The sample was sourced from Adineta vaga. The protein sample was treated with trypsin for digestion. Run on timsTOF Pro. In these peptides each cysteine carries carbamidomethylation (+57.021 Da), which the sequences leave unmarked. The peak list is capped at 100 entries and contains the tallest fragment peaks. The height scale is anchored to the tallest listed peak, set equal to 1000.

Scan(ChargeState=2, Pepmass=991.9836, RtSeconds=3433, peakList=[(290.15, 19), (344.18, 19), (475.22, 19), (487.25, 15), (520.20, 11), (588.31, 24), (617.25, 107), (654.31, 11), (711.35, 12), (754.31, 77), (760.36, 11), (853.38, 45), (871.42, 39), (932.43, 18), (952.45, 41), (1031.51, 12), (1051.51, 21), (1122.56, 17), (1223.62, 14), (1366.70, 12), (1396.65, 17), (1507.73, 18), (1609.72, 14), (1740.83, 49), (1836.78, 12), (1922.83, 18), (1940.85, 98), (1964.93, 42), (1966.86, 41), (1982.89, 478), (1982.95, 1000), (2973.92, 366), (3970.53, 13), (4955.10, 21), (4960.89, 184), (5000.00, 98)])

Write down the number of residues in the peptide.
The peptide is 18 residues long.

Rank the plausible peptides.
LETMLGDTAVVVHPDDDR
Confidence: 0.99

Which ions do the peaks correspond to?
290.15 [y2]; 520.20 [y4]; 617.25 [y5]; 754.31 [y6]; 853.38 [y7]; 952.45 [y8]; 1051.51 [y9]; 1122.56 [y10]; 1223.62 [y11]; 1740.83 [y16]; 344.18 [b3]; 475.22 [b4]; 588.31 [b5]; 760.36 [b7]; 932.43 [b9]; 1031.51 [b10]; 1366.70 [b13]; 1982.95 [p]

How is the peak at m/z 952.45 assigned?
m/z 952.45 is due to y8, that is, the last 8 residues (VVHPDDDR), charge 1+.

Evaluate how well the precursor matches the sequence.
The m/z should be 991.9780 in theory, so the error is +5.6 ppm.

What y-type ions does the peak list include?
y2, y4, y5, y6, y7, y8, y9, y10, y11 and y16.